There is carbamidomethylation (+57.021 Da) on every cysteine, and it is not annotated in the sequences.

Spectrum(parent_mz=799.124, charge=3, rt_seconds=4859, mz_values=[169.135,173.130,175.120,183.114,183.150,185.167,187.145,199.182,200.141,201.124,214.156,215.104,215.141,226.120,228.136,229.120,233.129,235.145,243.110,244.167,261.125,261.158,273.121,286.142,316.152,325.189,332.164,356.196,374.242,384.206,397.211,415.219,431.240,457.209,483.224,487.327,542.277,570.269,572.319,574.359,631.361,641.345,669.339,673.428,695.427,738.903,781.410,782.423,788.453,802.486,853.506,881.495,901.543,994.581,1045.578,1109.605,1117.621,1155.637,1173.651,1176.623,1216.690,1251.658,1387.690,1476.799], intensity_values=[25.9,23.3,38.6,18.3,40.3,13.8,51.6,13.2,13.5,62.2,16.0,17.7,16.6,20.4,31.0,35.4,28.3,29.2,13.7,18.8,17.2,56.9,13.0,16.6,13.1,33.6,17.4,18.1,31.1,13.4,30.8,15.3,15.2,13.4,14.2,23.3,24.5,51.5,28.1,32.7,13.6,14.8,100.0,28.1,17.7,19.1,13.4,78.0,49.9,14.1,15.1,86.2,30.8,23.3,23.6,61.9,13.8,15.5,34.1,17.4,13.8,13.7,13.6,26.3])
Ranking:
1. ADVFHVLVIDLGGGTLDVSLLNK (almost certain)
Matched intensity: 66%
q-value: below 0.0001
Protein: Heat shock 70 kDa protein 13 (HSPA13, P48723)
Organism: Homo sapiens
Order not shown by the fragments: A1-V3, F4-H5, G12-T15, N22-K23
Peak identities:
  669.339 b(6)
  881.495 b(8)
  782.423 b(7)
  201.124 internal-SL
  1109.605 b(10)
  261.158 y(2)
  187.145 internal-TL-28
  570.269 b(5)
  788.453 y(7)
  229.120 internal-ID
  1173.651 y(12)
  574.359 y(5)
  374.242 y(3)
  228.136 internal-LN
  901.543 y(8)
  673.428 y(6)
  1476.799 b(15)-18
  542.277 a(5)
  173.130 internal-SL-28
  487.327 y(4)
  994.581 b(9)
  738.903 b(15)-18^2
  244.167 y(4)^2
  183.114 internal-SL-18
  215.104 internal-DV
  215.141 internal-TL
  286.142 b(3)
  1155.637 y(12)-18
  415.219 internal-LDVS
  641.345 a(6)
  631.361 b(12)-18^2
  200.141 internal-LN-28
  384.206 internal-VFH
  273.121 internal-GGGT

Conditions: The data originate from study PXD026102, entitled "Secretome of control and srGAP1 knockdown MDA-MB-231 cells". Organism(s): Homo sapiens. The sample: strain: MDA-MB-231; material: conditioned medium (secretome); health: breast cancer; time: 48 h conditioning. Digestion enzyme: trypsin. For these measurements the instrument was Q Exactive HF.